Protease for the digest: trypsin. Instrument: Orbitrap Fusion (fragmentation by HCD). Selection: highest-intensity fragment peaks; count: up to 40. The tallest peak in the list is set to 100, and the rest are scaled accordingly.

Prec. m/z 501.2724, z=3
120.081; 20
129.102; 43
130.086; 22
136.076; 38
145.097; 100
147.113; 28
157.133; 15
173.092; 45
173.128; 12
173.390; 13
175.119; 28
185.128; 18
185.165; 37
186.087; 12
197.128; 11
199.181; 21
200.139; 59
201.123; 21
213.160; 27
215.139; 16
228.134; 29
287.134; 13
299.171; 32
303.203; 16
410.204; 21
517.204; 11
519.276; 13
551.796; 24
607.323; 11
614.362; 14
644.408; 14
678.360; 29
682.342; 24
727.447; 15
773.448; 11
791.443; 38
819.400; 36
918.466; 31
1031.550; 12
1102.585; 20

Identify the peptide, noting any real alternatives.
TANIALVHYTDGVK, 99%

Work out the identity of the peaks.
145.097 = a2; 200.139 = internal-NI-CO; 173.092 = b2; 129.102 = y1-H2O; 136.076 = immonium Y; 185.165 = internal-LV-CO; 819.400 = y7; 299.171 = internal-ANI; 918.466 = y8; 228.134 = internal-NI; 147.113 = y1; 213.160 = internal-LV; 551.796 = y10²⁺; 682.342 = y6; 130.086 = y1-NH3; 410.204 = y7²⁺; 1102.585 = y10; 185.128 = internal-IA; 303.203 = y3; 157.133 = internal-IA-CO; 287.134 = b3; 519.276 = y5; 1031.550 = y9; 186.087 = internal-AN; 517.204 = internal-HYTD